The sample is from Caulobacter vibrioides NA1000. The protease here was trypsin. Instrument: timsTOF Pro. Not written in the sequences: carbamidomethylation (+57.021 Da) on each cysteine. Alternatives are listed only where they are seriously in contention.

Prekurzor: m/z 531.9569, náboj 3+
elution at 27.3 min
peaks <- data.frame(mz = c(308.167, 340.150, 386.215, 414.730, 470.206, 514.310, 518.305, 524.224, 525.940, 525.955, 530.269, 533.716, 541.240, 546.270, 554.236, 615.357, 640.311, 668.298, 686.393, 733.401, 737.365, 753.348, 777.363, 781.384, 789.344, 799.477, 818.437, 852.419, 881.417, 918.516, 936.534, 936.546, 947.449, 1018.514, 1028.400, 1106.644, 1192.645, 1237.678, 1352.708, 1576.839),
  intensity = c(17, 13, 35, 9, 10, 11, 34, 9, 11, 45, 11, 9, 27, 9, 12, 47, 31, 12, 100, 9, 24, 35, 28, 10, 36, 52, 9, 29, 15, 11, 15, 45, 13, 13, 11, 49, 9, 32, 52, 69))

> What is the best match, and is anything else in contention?
QLDMAVHIATKPNR (confidence 0.99)

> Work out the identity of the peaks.
340.150 (b(3)-NH3); 386.215 (y(3)); 470.206 (b(4)-H2O); 514.310 (y(4)); 518.305 (y(9)++); 525.955 (precursor-H2O+++); 541.240 (b(5)-H2O); 615.357 (y(5)); 640.311 (b(6)-H2O); 686.393 (y(6)); 733.401 (y(13)++); 777.363 (b(7)-H2O); 799.477 (y(7)); 918.516 (y(8)-H2O); 936.534 (y(8)); 1106.644 (y(10)); 1237.678 (y(11)); 1352.708 (y(12))

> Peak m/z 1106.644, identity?
The identity of the m/z 1106.644 peak is y(10): the last 10 residues (AVHIATKPNR), charge 1+.

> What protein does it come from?
NAD-dependent formate dehydrogenase alpha subunit (CCNA_01301, A0A0H3C930), residues 481 to 494.

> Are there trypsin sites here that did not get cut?
None were missed.

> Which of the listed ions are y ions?
y3, y4, y5, y6, y7, y8, y9, y10, y11, y12 and y13.